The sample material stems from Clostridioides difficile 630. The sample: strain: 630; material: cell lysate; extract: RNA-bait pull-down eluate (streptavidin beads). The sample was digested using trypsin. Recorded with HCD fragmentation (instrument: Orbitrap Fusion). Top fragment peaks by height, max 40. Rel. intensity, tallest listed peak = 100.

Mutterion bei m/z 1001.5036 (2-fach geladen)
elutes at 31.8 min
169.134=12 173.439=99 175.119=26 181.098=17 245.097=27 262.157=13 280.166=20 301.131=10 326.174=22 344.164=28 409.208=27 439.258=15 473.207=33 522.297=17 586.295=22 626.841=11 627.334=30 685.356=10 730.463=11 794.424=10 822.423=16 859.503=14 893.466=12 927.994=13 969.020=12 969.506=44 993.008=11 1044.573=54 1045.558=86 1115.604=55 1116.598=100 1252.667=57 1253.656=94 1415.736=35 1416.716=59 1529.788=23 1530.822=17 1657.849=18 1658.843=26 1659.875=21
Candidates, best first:
* M[+15.9949]PVELYHAGEEITQ[+0.9840]LVR: 0.90
Molecular formula: C88H140N22O29S
Calculated mass: 2000.9877 Da
Mass error: +2.5 ppm
Bonds covered: 11 of 16
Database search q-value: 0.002
Protein: Polyribonucleotide nucleotidyltransferase (pnp, Q18BI4)
Residues: 231-247
Species: Clostridioides difficile
Measured neutral mass: 2000.993 Da
Order taken from the database: G9-E10, I12-V16
Assigned peaks: y(1) = 175.119, b(2)-CH4SO = 181.098, b(2) = 245.097, b(3)-CH4SO = 280.166, int. YH = 301.131, int. PVE = 326.174, b(3) = 344.164, b(4)-CH4SO = 409.208, int. PVEL = 439.258, b(4) = 473.207, b(5)-CH4SO = 522.297, b(5) = 586.295, y(11)++ = 627.334, b(6)-CH4SO = 685.356, y(6) = 730.463, b(7)-CH4SO = 822.423, y(7) = 859.503, y(16)++ = 927.994, prec-CH4SO++ = 969.506, prec-NH3++ = 993.008, y(9) = 1045.558, y(10) = 1116.598, y(11) = 1253.656, y(12) = 1416.716, y(13) = 1529.788, y(14) = 1658.843